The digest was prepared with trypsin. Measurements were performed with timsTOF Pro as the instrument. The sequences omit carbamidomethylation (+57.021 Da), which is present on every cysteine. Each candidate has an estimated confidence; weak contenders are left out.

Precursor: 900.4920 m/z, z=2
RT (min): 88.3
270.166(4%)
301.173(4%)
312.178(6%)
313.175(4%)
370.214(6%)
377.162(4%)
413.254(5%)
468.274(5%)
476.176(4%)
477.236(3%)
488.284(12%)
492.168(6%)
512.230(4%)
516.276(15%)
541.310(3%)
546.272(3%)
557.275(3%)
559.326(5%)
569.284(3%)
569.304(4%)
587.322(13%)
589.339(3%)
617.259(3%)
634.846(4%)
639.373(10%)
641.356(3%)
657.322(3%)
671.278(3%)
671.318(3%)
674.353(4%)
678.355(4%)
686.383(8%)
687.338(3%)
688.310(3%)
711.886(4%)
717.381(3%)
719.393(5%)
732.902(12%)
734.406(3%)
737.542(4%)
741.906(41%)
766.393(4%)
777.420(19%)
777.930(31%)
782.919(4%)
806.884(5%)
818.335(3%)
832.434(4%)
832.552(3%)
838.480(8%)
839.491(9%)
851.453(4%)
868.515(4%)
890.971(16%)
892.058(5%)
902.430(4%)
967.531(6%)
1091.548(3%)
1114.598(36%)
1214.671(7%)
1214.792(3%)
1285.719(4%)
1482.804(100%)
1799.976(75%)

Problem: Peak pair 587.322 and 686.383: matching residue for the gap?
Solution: It works out to 99.061, which fits valine (V) (residue mass 99.068).

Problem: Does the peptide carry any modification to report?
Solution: The answer is no.

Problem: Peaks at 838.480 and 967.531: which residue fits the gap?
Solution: A difference of 129.051 is observed; it matches glutamate (E), residue mass 129.043.

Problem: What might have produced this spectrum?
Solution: VFAPTAVFETVLNVHR (near certain, 99%)

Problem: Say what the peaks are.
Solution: y2 312.178, y7 838.480, y8 967.531, y9 1114.598, y13 1482.804, y13(2+) 741.906, y14(2+) 777.420, b5 516.276, b6 587.322, b7 686.383, y13-H2O(2+) 732.902, b6-H2O 569.304, a5 488.284, a6 559.326, precursor 1799.976, VFET internal 477.236, y7 M+1 839.491

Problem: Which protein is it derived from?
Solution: Phosvitin (A0A8K9UXD9, Oncorhynchus mykiss), residues 112 to 127 (shared; other genes: 9).

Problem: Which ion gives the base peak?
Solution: The annotation at m/z 1482.804 is y13, which stands for the last 13 residues (PTAVFETVLNVHR), charge 1+.

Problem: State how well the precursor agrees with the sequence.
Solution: The computed m/z is 900.4938; the error is therefore -2.0 ppm.